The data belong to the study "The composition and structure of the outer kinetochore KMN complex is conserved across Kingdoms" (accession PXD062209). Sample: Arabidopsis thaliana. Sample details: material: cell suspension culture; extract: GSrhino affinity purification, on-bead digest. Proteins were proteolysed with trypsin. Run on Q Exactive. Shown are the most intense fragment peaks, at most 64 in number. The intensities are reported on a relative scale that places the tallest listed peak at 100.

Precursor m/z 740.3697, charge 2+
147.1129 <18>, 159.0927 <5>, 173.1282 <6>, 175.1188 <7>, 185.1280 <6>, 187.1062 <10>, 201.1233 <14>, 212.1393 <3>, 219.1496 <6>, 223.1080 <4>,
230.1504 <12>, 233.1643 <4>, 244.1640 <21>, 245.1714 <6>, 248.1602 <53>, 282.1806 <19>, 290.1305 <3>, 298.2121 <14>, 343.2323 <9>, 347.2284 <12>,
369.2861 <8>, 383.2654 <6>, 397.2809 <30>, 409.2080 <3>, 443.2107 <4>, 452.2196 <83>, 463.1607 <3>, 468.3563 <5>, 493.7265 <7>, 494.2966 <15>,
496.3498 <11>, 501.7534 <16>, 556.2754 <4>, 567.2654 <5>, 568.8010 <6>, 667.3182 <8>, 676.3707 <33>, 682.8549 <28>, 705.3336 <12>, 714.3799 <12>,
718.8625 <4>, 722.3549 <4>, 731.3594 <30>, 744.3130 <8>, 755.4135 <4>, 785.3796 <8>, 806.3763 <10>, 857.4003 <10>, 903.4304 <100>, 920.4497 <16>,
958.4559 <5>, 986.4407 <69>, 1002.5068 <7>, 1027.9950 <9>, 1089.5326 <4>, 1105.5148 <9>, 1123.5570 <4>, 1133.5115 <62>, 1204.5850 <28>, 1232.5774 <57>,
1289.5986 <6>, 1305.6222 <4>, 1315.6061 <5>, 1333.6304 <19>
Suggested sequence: DVERDEIEFVTK
Posterior probability: 0.99
Mods: none
Formula: C64H102N16O24
Calculated mass: 1478.7253 Da
Precursor error: -0.3 ppm
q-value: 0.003
Neutral mass: 1478.725 Da
Residues the ladder does not order: V2-E3, R4-E6
Peaks accounted for:
147.11	y(1)+
173.13	internal-VT-CO
187.11	a(2)+
201.12	internal-VT
230.15	y(2)-H2O+
248.16	y(2)+
347.23	y(3)+
493.73	b(8)++
494.30	y(4)+
567.27	b(9)++
568.80	y(9)++
667.32	b(11)++
682.85	y(11)++
731.36	p-H2O++
744.31	b(6)+
857.40	b(7)+
986.44	b(8)+
1105.51	a(9)+
1133.51	b(9)+
1204.59	a(10)+
1232.58	b(10)+
1315.61	b(11)-H2O+
1333.63	b(11)+